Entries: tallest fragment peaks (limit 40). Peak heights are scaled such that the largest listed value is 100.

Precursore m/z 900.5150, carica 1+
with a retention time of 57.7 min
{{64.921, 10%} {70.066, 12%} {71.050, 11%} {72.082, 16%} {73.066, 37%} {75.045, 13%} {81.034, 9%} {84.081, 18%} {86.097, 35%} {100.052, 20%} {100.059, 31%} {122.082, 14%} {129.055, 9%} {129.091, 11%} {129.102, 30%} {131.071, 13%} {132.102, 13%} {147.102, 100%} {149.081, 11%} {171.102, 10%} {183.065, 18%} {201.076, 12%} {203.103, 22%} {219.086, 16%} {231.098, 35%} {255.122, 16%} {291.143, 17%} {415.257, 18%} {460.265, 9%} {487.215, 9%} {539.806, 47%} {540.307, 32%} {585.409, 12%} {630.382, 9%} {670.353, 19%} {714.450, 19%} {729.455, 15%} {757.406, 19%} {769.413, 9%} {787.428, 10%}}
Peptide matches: {"GEEVVRVL": "98%"}
Mods: none; Precursor error: +0.1 ppm; Explained intensity: 15%; Bond coverage: 4 of 7; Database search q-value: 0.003; Source protein: Telomere length regulation protein TEL2 homolog (TELO2, Q9Y4R8); Species: Homo sapiens; Precursor neutral mass: 899.508 Da; Residues the ladder does not order: G1-E2, V4-R6
Interpreted peaks: 72.082 = immonium V, 86.097 = immonium L/I, 132.102 = y1, 585.409 = y5, 670.353 = b6, 714.450 = y6

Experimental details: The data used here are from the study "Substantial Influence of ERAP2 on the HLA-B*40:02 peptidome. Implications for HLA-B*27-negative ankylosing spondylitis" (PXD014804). Sample source (organism): Homo sapiens. Conditions of this sample: strain: HMy2.C1R transfected with HLA-B*40:02; material: B lymphoblastoid cells; extract: HLA class I-bound peptides (W6/32 immunoaffinity, acid elution). Enzyme: none (no digestion step). Acquired on Q Exactive with HCD.